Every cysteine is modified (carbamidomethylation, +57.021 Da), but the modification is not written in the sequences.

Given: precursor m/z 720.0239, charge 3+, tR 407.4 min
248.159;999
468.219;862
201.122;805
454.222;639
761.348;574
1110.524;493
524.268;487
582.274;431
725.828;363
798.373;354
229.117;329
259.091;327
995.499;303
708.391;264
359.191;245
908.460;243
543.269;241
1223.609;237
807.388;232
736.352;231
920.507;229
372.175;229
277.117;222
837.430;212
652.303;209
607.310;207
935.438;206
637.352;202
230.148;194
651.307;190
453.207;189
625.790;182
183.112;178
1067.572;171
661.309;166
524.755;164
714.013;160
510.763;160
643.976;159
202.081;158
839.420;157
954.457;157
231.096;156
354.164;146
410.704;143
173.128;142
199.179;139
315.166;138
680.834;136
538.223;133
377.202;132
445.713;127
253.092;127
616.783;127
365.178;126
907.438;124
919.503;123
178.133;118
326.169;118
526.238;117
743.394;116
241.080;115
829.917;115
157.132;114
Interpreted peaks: 248.159 y2, 377.202 y3, 524.268 y4, 637.352 y5, 708.391 y6, 837.430 y7, 908.460 y8, 995.499 y9, 1110.524 y10, 1223.609 y11, 680.834 y12 2+, 839.420 y15 2+, 643.976 y17 3+, 229.117 b2, 538.223 b5, 651.307 b6, 798.373 b7, 935.438 b8, 468.219 b8 2+, 524.755 b9 2+, 582.274 b10 2+, 625.790 b11 2+, 661.309 b12 2+, 725.828 b13 2+, 761.348 b14 2+, 230.148 y2-H2O, 359.191 y3-H2O, 410.704 y7-NH3 2+, 616.783 b11-H2O 2+, 652.303 b12-H2O 2+, 201.122 a2, 907.438 a8, 714.013 precursor-H2O 3+, 231.096 ET internal, 253.092 DH internal, 277.117 FE internal, 453.207 HLDS internal
Interpretation: LDDHGLFHLDSAEAIFETK 0.90
Modifications: none | Formula: C97H144N24O32 | Monoisotopic mass: 2157.0378 Da | Precursor error: +5.6 ppm | Intensity explained: 68% | Bond coverage: 15 of 18 | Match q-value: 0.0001 | Protein match: Hypoxia up-regulated protein 1 (TRIADDRAFT_33578, B3SCT3) | Residues: 511-529 | Measured neutral mass: 2157.050 Da | Stretches of unproven order: L1-D2, D3-H4, T18-K19

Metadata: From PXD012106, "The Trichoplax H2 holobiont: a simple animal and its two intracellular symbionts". Biological source: Trichoplax sp. H2. Sample conditions: material: whole animals. Proteins were proteolysed with trypsin. Spectra were recorded on Q Exactive using HCD fragmentation.